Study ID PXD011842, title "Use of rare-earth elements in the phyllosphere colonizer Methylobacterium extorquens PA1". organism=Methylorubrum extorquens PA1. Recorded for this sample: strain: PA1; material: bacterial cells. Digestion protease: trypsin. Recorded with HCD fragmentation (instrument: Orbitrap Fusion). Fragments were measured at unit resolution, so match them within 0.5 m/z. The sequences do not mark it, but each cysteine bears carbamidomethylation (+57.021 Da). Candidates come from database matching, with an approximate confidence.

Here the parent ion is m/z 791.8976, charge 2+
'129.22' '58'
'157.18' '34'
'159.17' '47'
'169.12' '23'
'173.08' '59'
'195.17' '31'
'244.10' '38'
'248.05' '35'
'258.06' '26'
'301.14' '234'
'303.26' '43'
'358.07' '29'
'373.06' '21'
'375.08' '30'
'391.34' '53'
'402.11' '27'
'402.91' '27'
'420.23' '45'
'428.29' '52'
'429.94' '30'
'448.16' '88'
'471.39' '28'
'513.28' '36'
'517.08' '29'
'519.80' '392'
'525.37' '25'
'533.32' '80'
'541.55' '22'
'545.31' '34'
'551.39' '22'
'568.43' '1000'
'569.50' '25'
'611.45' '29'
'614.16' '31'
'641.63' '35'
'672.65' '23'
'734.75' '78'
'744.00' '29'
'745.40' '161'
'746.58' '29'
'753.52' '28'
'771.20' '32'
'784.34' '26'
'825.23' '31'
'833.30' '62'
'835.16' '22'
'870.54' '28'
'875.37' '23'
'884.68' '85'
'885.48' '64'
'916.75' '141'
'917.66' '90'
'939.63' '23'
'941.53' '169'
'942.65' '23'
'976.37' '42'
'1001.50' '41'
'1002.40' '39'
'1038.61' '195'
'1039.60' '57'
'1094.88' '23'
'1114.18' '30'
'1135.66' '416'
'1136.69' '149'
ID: TAQFPPPVPDTEQR - 0.99
Modifications: none; Monoisotopic mass: 1581.7787 Da; Precursor error: +1.2 ppm; Intensity explained: 65%; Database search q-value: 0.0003
Peak assignments:
ion	m/z
y1-H2O	157.18
b2	173.08
b3	301.14
y2	303.26
a4	420.23
b4	448.16
y8 2+	471.39
y9 2+	519.80
y4	533.32
b5	545.31
y10 2+	568.43
y6	745.40
y6 13C	746.58
y8	941.53
y8 13C	942.65
y9	1038.61
y9 13C	1039.60
y10	1135.66
y10 13C	1136.69